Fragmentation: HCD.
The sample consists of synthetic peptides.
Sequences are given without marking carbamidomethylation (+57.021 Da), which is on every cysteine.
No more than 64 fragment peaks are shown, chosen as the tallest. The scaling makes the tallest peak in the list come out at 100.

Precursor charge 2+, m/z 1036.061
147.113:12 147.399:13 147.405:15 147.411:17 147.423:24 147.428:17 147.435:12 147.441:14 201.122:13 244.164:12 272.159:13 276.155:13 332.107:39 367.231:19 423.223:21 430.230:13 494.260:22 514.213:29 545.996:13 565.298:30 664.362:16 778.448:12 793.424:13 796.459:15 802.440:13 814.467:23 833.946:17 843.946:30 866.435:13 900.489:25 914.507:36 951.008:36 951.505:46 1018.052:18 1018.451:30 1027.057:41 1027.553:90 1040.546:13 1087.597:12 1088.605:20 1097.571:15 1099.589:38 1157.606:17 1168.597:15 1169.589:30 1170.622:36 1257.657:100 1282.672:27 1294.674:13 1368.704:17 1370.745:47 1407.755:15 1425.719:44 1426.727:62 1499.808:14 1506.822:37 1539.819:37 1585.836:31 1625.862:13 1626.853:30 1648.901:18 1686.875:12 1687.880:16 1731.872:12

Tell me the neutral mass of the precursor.
Applying (m/z − 1.00728) × 2 yields 2070.107 Da.

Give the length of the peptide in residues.
20 residues long.

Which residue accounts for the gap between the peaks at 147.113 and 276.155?
Observed 129.042, residue mass 129.043, matched to glutamate (E).

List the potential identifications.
{"VATLTSQLSANAHLVAAFEK": "99%"}

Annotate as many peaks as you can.
ion	m/z
y1	147.11
y2	276.16
y3	423.22
y4	494.26
y5	565.30
y6	664.36
y8	914.51
y10	1099.59
y11	1170.62
y12	1257.66
y13	1370.75
y15	1585.84
y15^2	793.42
y16	1686.88
y16^2	843.95
y17^2	900.49
y18^2	951.01
b3	272.16
b8	814.47
b12	1157.61
b13	1294.67
b14	1407.76
b15	1506.82
b17	1648.90
b4-H2O	367.23
b8-H2O	796.46
a3	244.16
precursor-H2O^2	1027.06
precursor-NH3^2	1027.55
int(LS)	201.12
int(LTSQ)	430.23
y18^2+i	951.51
y16+i	1687.88

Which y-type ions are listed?
y1, y2, y3, y4, y5, y6, y8, y10, y11, y12, y13, y15, y16, y17 and y18.